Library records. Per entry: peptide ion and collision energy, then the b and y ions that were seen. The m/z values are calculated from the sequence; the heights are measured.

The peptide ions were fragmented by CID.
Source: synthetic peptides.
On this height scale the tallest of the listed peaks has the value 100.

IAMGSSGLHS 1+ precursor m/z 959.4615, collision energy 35
413.214 4 y4+
500.246 5 y5+
587.278 5 y6+
604.276 5 b7+
644.300 13 y7+
717.360 11 b8+
775.340 23 y8+
846.377 4 y9+
854.419 100 b9+

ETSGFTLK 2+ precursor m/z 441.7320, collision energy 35
147.113 7 y1+
231.098 2 b2+
260.197 10 y2+
326.687 9 y6++
361.245 100 y3+
508.313 11 y4+
565.334 12 y5+
652.366 15 y6+

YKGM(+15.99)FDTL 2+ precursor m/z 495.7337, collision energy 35
233.150 45 y2+
292.166 43 b2+
322.149 1 b5++
348.177 8 y3+
349.187 2 b3+
379.663 4 b6++
414.202 4 y7++
430.186 77 b7++
496.222 2 b4+
642.280 2 y5+
643.291 31 b5+
699.302 50 y6+
758.318 63 b6+
827.397 7 y7+
859.365 100 b7+

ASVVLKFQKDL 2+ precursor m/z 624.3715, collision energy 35
247.129 4 y2+
258.145 7 b3+
357.213 14 b4+
375.224 11 y3+
446.269 2 y7++
470.297 10 b5+
495.803 14 y8++
501.311 5 b9++
503.282 5 y4+
545.337 25 y9++
558.824 100 b10++
588.853 13 y10++
598.392 6 b6+
650.351 19 y5+
745.461 14 b7+
778.446 34 y6+
873.519 24 b8+
891.530 41 y7+
990.598 17 y8+
1001.614 9 b9+
1089.667 3 y9+

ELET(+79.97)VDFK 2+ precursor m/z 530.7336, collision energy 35
243.134 2 b2+
294.181 33 y2+
409.208 100 y3+
466.212 1 y7++
508.277 12 y4+
652.259 5 b5+
689.291 25 y5+
767.286 7 b6+
818.333 8 y6+

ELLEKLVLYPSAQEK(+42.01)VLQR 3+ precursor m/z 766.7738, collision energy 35
243.134 1 b2+
303.178 19 y2+
356.218 1 b3+
407.743 1 y6++
416.262 19 y3+
471.772 2 y7++
485.261 1 b4+
507.291 4 y8++
515.330 16 y4+
551.331 4 b9++
599.333 100 y10++
613.356 2 b5+
643.374 3 b11++
678.892 4 b12++
680.865 61 y11++
685.436 14 y5+
726.440 4 b6+
737.407 19 y12++
742.922 6 b13++
786.941 2 y13++
807.443 11 b14++
814.478 13 y6+
825.508 13 b7+
843.483 3 y14++
892.496 14 b15++
907.530 3 y15++
938.592 38 b8+
942.030 17 b16++
942.537 28 y7+
972.052 4 y16++
998.572 44 b17++
1013.574 5 y8+
1028.594 11 y17++
1062.601 31 b18++
1085.136 14 y18++
1100.606 4 y9+
1101.655 61 b9+
1197.659 14 y10+
1198.708 5 b10+
1285.740 2 b11+
1356.777 2 b12+

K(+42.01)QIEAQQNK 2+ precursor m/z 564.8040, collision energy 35
261.156 9 y2+
299.171 61 b2+
389.214 10 y3+
412.255 34 b3+
434.730 1 b7++
479.751 1 y8++
491.751 2 b8++
517.273 13 y4+
541.298 17 b4+
588.310 33 y5+
612.335 9 b5+
717.353 63 y6+
740.394 9 b6+
830.437 100 y7+
868.452 8 b7+
958.495 5 y8+
982.495 5 b8+

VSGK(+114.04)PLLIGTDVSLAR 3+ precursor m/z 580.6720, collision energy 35
175.119 3 y1+
187.108 8 b2+
244.129 2 b3+
246.156 15 y2+
273.174 2 y5++
348.706 4 b6++
359.240 34 y3+
381.211 13 y7++
405.248 52 b7++
409.722 19 y8++
446.272 83 y4+
461.790 100 b8++
466.264 48 y9++
486.267 42 b4+
490.300 30 b9++
522.806 10 y10++
540.824 39 b10++
545.341 55 y5+
598.338 62 b11++
627.874 21 y12++
647.872 87 b12++
660.367 44 y6+
691.388 46 b13++
696.404 14 b6+
747.930 28 b14++
748.943 9 y13++
761.415 37 y7+
777.454 42 y14++
783.448 13 b15++
809.488 89 b7+
818.437 94 y8+
820.970 17 y15++
922.572 48 b8+
931.521 9 y9+
979.594 6 b9+

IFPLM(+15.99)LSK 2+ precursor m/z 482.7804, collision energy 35
234.145 3 y2+
261.160 35 b2+
347.229 2 y3+
352.704 39 y6++
426.238 4 y7++
704.401 100 y6+

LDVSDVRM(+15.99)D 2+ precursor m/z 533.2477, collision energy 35
229.118 23 b2+
281.080 5 y2+
326.142 2 y5++
328.187 18 b3+
369.658 3 y6++
393.211 2 b7++
415.219 13 b4+
419.192 37 y7++
437.181 32 y3+
466.729 22 b8++
476.706 15 y8++
536.250 4 y4+
629.314 12 b6+
651.277 41 y5+
738.309 100 y6+
785.415 10 b7+
837.377 64 y7+
952.404 9 y8+

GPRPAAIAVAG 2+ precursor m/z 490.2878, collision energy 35
246.145 2 y3+
317.182 1 y4+
367.719 11 b8++
417.253 75 b9++
430.266 2 y5+
452.772 100 b10++
663.394 3 b7+
734.431 9 b8+
833.499 6 b9+

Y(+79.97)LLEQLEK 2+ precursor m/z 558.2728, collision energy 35
276.155 10 y2+
357.121 47 b2+
389.239 11 y3+
470.205 25 b3+
517.298 25 y4+
599.248 11 b4+
646.341 71 y5+
727.306 8 b5+
759.425 100 y6+
840.390 16 b6+
872.509 2 y7+
969.433 36 b7+

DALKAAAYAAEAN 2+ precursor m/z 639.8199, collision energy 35
187.071 2 b2+
204.098 8 y2+
300.155 3 b3+
333.140 11 y3+
402.716 1 b8++
404.178 21 y4+
428.250 5 b4+
438.235 7 b9++
473.753 16 b10++
475.215 49 y5+
490.246 5 y10++
499.287 7 b5+
538.275 100 b11++
546.788 8 y11++
570.325 30 b6+
573.793 61 b12++
582.306 6 y12++
641.362 2 b7+
709.315 21 y7+
780.352 6 y8+
804.425 81 b8+
851.389 9 y9+
875.462 48 b9+
946.499 33 b10+
979.484 5 y10+
1075.542 38 b11+
1146.579 27 b12+

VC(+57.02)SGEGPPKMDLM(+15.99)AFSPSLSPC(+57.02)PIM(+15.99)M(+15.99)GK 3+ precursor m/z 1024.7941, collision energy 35
351.170 2 y3+
354.675 1 y6++
434.690 5 y7++
483.216 9 y8++
498.205 7 y4+
522.236 1 b10++
526.732 2 y9++
533.202 5 b5+
579.750 1 b11++
583.274 3 y10++
590.224 3 b6+
626.790 2 y11++
636.292 2 b12++
675.317 53 y12++
687.277 4 b7+
708.342 22 y6+
709.809 10 b13++
718.833 25 y13++
745.328 6 b14++
784.329 4 b8+
792.367 8 y14++
818.862 12 b15++
827.885 3 y15++
862.378 21 b16++
868.373 5 y7+
901.403 17 y16++
910.904 9 b17++
912.424 6 b9+
954.420 13 b18++
957.945 13 y17++
965.425 100 y8+
1010.962 29 b19++
1015.459 12 y18++
1043.465 4 b10+
1052.457 64 y9+
1054.479 40 b20++
1080.979 5 y19++
1145.026 4 y20++
1158.492 6 b11+
1165.541 18 y10+
1183.020 18 b22++
1193.553 5 y21++
1231.547 4 b23++
1242.079 6 y22++
1252.573 5 y11+
1270.590 6 y23++
1271.576 14 b12+
1288.089 14 b24++
1335.111 4 y24++
1349.626 61 y12+
1361.606 12 b25++
1407.138 8 y26++
1418.611 6 b13+
1435.124 9 b26++
1436.658 26 y13+
1463.635 3 b27++
1487.153 1 y27++
1489.648 6 b14+
1583.727 3 y14+
1636.717 12 b15+
1654.764 1 y15+
1723.749 16 b16+